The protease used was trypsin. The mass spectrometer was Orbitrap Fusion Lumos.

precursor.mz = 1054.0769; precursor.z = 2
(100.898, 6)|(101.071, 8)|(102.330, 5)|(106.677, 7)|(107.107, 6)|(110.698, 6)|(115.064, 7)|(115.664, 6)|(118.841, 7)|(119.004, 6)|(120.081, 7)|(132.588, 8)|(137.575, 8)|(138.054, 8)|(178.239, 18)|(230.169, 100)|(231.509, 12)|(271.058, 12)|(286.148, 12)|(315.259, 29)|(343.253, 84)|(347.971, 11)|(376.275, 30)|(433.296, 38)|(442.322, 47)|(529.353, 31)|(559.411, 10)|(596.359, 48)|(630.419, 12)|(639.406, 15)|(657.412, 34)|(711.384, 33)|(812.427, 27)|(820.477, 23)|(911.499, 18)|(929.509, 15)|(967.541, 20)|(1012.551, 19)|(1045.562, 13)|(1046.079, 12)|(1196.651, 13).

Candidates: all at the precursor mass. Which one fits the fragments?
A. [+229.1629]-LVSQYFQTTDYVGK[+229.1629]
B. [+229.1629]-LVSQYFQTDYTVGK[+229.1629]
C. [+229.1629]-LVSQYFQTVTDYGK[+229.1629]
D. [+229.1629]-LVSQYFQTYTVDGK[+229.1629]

C, i.e. [+229.1629]-LVSQYFQTVTDYGK[+229.1629].

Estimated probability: 0.99
Peak identities: {"imm Q": 101.07, "imm F": 120.08, "whole tag": 230.17, "a1": 315.26, "b1": 343.25, "y1": 376.28, "y2": 433.30, "b2": 442.32, "b3": 529.35, "y3": 596.36, "b4-H2O": 639.41, "b4": 657.41, "y4": 711.38, "y5": 812.43, "b5": 820.48, "y6": 911.50, "b6": 967.54, "y7": 1012.55, "p-NH3^2+": 1045.56, "b8": 1196.65}